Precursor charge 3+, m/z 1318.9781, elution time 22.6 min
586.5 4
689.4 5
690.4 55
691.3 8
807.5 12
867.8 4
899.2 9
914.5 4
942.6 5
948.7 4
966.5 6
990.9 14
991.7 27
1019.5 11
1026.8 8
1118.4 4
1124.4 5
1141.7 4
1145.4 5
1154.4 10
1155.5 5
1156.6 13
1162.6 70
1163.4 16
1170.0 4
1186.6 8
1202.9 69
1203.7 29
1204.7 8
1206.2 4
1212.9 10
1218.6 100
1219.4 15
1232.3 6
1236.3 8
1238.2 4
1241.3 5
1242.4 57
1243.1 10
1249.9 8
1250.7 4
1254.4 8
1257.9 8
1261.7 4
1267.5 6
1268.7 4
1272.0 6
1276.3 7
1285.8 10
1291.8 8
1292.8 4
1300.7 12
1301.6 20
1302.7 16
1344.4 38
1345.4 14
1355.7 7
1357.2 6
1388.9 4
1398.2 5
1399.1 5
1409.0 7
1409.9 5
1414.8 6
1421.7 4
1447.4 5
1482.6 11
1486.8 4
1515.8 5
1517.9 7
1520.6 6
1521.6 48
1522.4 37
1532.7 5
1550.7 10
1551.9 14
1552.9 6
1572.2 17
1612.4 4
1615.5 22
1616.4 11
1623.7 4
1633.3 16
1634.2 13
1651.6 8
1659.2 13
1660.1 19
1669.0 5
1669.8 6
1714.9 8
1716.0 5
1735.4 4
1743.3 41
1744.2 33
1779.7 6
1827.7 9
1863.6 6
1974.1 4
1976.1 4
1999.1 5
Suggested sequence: not identified
Observed mass: 3953.912 Da

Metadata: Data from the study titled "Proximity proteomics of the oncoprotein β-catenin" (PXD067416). This one is from Homo sapiens. The sample: strain: HEK293T; material: cells, streptavidin pull-down of biotinylated proteins; genotype: BioID-CTNNB1 fusion, transient; treatment: biotin; dose: 50 µM biotin; time: 18 h biotin labelling; medium: DMEM with 10% fetal bovine serum. Proteolytic enzyme: trypsin. Recorded with CID fragmentation (instrument: LTQ Orbitrap Velos). The fragment scans are low resolution (about ±0.5 m/z).